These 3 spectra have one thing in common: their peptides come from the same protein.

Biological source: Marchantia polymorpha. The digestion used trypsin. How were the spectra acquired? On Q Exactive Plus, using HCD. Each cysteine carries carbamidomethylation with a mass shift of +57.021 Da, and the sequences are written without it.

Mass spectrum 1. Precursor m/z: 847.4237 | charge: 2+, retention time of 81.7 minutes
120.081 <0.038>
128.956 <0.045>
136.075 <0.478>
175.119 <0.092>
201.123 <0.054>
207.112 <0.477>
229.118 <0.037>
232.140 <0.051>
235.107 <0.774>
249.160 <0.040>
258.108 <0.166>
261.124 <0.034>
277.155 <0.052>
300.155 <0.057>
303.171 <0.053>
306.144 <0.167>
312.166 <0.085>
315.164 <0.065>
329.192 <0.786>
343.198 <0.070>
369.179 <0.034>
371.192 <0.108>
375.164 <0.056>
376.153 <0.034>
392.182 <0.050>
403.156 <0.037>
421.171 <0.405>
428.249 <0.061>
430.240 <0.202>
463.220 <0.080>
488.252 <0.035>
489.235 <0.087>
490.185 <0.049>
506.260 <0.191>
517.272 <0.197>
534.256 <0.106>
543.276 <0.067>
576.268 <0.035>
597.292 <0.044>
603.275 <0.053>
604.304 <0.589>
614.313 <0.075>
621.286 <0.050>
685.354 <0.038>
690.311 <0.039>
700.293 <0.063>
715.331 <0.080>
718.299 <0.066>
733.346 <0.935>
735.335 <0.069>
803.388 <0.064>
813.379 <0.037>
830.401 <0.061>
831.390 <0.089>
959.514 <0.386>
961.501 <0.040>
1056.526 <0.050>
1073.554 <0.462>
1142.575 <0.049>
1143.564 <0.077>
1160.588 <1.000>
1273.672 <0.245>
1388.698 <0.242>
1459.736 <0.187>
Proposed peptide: YAADLSNLIESSTPGR
P(correct): 99%
Fragment matches:
120.081 <0.038> unknown
128.956 <0.045> unknown
136.075 <0.478> immonium Y
175.119 <0.092> y1
201.123 <0.054> internal LS
207.112 <0.477> a2
229.118 <0.037> internal DL
232.140 <0.051> y2
235.107 <0.774> b2
249.160 <0.040> unknown
258.108 <0.166> internal AAD
261.124 <0.034> unknown
277.155 <0.052> unknown
300.155 <0.057> internal ADL
303.171 <0.053> unknown
306.144 <0.167> b3
312.166 <0.085> y3-NH3
315.164 <0.065> internal LSN
329.192 <0.786> y3
343.198 <0.070> unknown
369.179 <0.034> unknown
371.192 <0.108> internal AADL
375.164 <0.056> unknown
376.153 <0.034> unknown
392.182 <0.050> unknown
403.156 <0.037> b4-H2O
421.171 <0.405> b4
428.249 <0.061> internal LSNL
430.240 <0.202> y4
463.220 <0.080> unknown
488.252 <0.035> unknown
489.235 <0.087> unknown
490.185 <0.049> unknown
506.260 <0.191> a5
517.272 <0.197> y5
534.256 <0.106> b5
543.276 <0.067> unknown
576.268 <0.035> unknown
597.292 <0.044> unknown
603.275 <0.053> b6-H2O
604.304 <0.589> y6
614.313 <0.075> unknown
621.286 <0.050> b6
685.354 <0.038> unknown
690.311 <0.039> unknown
700.293 <0.063> unknown
715.331 <0.080> y7-H2O
718.299 <0.066> b7-NH3
733.346 <0.935> y7
735.335 <0.069> b7
803.388 <0.064> unknown
813.379 <0.037> unknown
830.401 <0.061> b8-H2O
831.390 <0.089> b8-NH3
959.514 <0.386> y9
961.501 <0.040> b9
1056.526 <0.050> y10-NH3
1073.554 <0.462> y10
1142.575 <0.049> y11-H2O
1143.564 <0.077> y11-NH3
1160.588 <1.000> y11
1273.672 <0.245> y12
1388.698 <0.242> y13
1459.736 <0.187> y14

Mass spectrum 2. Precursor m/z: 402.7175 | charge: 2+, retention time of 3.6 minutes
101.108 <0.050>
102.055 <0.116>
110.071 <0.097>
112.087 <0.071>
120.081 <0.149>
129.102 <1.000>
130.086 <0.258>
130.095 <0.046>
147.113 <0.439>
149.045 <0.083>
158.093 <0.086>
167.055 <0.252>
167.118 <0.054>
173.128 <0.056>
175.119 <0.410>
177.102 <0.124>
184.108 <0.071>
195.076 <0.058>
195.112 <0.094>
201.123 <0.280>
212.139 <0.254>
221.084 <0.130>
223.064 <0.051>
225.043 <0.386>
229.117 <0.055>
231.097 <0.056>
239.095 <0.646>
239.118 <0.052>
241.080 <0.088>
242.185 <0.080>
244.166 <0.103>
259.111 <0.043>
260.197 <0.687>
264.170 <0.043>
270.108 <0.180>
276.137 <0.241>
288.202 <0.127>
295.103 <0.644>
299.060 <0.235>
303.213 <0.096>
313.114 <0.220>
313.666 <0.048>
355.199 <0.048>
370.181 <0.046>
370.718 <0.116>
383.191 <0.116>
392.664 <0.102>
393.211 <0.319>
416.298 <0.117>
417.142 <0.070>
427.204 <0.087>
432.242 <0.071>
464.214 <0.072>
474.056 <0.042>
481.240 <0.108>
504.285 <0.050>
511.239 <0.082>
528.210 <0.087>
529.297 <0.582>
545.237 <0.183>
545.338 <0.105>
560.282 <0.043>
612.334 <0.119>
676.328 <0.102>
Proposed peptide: KM(+15.99)PGDLK
P(correct): 99%
Fragment matches:
101.108 <0.050> a1
102.055 <0.116> unknown
110.071 <0.097> unknown
112.087 <0.071> unknown
120.081 <0.149> unknown
129.102 <1.000> y1-H2O
130.086 <0.258> y1-NH3
130.095 <0.046> unknown
147.113 <0.439> y1
149.045 <0.083> unknown
158.093 <0.086> unknown
167.055 <0.252> unknown
167.118 <0.054> unknown
173.128 <0.056> unknown
175.119 <0.410> unknown
177.102 <0.124> unknown
184.108 <0.071> unknown
195.076 <0.058> unknown
195.112 <0.094> unknown
201.123 <0.280> unknown
212.139 <0.254> b2-CH4SO
221.084 <0.130> unknown
223.064 <0.051> unknown
225.043 <0.386> unknown
229.117 <0.055> unknown
231.097 <0.056> unknown
239.095 <0.646> unknown
239.118 <0.052> unknown
241.080 <0.088> unknown
242.185 <0.080> y2-H2O
244.166 <0.103> unknown
259.111 <0.043> b2-NH3
260.197 <0.687> y2
264.170 <0.043> unknown
270.108 <0.180> internal PGD
276.137 <0.241> b2
288.202 <0.127> unknown
295.103 <0.644> unknown
299.060 <0.235> unknown
303.213 <0.096> unknown
313.114 <0.220> unknown
313.666 <0.048> unknown
355.199 <0.048> unknown
370.181 <0.046> unknown
370.718 <0.116> p-CH4SO(2+)
383.191 <0.116> internal PGDL
392.664 <0.102> unknown
393.211 <0.319> unknown
416.298 <0.117> unknown
417.142 <0.070> internal M(+15.99)PGD
427.204 <0.087> unknown
432.242 <0.071> y4
464.214 <0.072> unknown
474.056 <0.042> unknown
481.240 <0.108> b5-CH4SO
504.285 <0.050> unknown
511.239 <0.082> unknown
528.210 <0.087> b5-NH3
529.297 <0.582> y5
545.237 <0.183> b5
545.338 <0.105> unknown
560.282 <0.043> unknown
612.334 <0.119> y6-CH4SO
676.328 <0.102> y6

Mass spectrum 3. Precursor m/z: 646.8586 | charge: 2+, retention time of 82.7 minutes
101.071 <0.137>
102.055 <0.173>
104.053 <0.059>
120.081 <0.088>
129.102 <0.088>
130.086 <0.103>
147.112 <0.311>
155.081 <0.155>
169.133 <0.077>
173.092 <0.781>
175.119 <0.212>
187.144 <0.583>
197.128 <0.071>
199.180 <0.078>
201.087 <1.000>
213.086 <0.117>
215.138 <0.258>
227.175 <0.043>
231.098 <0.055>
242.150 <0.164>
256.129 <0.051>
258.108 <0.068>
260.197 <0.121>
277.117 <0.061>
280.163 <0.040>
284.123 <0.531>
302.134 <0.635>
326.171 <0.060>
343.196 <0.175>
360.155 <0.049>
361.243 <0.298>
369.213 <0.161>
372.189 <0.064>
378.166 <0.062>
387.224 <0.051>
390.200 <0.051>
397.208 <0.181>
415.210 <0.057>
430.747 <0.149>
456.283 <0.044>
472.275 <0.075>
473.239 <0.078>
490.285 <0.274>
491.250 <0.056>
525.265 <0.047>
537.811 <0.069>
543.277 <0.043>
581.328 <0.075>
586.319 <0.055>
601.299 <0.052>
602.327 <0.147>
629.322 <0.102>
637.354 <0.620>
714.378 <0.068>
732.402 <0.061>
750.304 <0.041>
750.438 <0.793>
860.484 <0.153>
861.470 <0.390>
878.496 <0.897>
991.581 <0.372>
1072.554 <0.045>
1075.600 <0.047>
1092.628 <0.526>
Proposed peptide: AETLQLFETIK
P(correct): 99%
Fragment matches:
101.071 <0.137> immonium Q
102.055 <0.173> immonium E
104.053 <0.059> unknown
120.081 <0.088> immonium F
129.102 <0.088> y1-H2O
130.086 <0.103> y1-NH3
147.112 <0.311> y1
155.081 <0.155> unknown
169.133 <0.077> unknown
173.092 <0.781> a2
175.119 <0.212> unknown
187.144 <0.583> internal TL-CO
197.128 <0.071> internal TL-H2O
199.180 <0.078> unknown
201.087 <1.000> b2
213.086 <0.117> internal ET-H2O
215.138 <0.258> internal TL
227.175 <0.043> unknown
231.098 <0.055> internal ET
242.150 <0.164> internal LQ
256.129 <0.051> unknown
258.108 <0.068> unknown
260.197 <0.121> y2
277.117 <0.061> internal FE
280.163 <0.040> unknown
284.123 <0.531> b3-H2O
302.134 <0.635> b3
326.171 <0.060> unknown
343.196 <0.175> internal TLQ
360.155 <0.049> internal FET-H2O
361.243 <0.298> y3
369.213 <0.161> unknown
372.189 <0.064> internal LFE-H2O
378.166 <0.062> internal FET
387.224 <0.051> unknown
390.200 <0.051> internal LFE
397.208 <0.181> b4-H2O
415.210 <0.057> unknown
430.747 <0.149> y7-H2O(2+)
456.283 <0.044> internal TLQL
472.275 <0.075> y4-H2O
473.239 <0.078> unknown
490.285 <0.274> y4
491.250 <0.056> internal LFET
525.265 <0.047> b5-H2O
537.811 <0.069> y9-H2O(2+)
543.277 <0.043> b5
581.328 <0.075> unknown
586.319 <0.055> unknown
601.299 <0.052> unknown
602.327 <0.147> unknown
629.322 <0.102> unknown
637.354 <0.620> y5
714.378 <0.068> unknown
732.402 <0.061> unknown
750.304 <0.041> unknown
750.438 <0.793> y6
860.484 <0.153> y7-H2O
861.470 <0.390> y7-NH3
878.496 <0.897> y7
991.581 <0.372> y8
1072.554 <0.045> unknown
1075.600 <0.047> y9-NH3
1092.628 <0.526> y9

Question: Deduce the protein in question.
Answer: alanine--glyoxylate transaminase (AXG93_3337s1000, A0A176W3M4).

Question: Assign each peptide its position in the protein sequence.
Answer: KMPGDLK (158-164), YAADLSNLIESSTPGR (245-260), AETLQLFETIK (433-443).

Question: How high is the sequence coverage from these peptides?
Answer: 34 of its 486 residues (7%).